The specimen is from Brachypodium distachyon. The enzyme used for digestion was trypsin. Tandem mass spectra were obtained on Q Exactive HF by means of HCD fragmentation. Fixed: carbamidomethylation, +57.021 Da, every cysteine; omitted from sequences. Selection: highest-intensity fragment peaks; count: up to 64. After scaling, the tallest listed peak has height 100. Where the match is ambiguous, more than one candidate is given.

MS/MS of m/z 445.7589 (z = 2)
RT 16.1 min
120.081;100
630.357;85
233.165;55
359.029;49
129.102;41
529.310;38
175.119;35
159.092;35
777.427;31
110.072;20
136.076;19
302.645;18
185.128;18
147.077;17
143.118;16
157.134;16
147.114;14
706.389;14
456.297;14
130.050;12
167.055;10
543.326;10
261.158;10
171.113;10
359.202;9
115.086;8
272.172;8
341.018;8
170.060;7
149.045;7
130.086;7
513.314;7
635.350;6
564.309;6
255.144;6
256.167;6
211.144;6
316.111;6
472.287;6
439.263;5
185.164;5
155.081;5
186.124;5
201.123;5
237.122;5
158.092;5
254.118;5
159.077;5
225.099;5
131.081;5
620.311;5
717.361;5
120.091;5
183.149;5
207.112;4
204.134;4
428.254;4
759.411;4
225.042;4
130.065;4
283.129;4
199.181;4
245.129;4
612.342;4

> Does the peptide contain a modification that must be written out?
Yes, the peptide is modified: deamidation on Q7.

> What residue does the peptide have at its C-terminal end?
It is arginine (R).

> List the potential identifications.
1) LAAAFIQ(deam)R	90%

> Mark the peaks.
175.119 [y1 +R] | 564.309 [y4 +FIQ(deam)] | 635.350 [y5 +A] | 706.389 [y6 +A] | 777.427 [y7 +A] | 185.128 [b2 +LA] | 256.167 [b3 +A] | 158.092 [y1-NH3] | 157.134 [a2] | 120.081 [immonium F]

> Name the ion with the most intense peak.
The signal at m/z 120.081 corresponds to immonium F, namely the immonium ion of phenylalanine.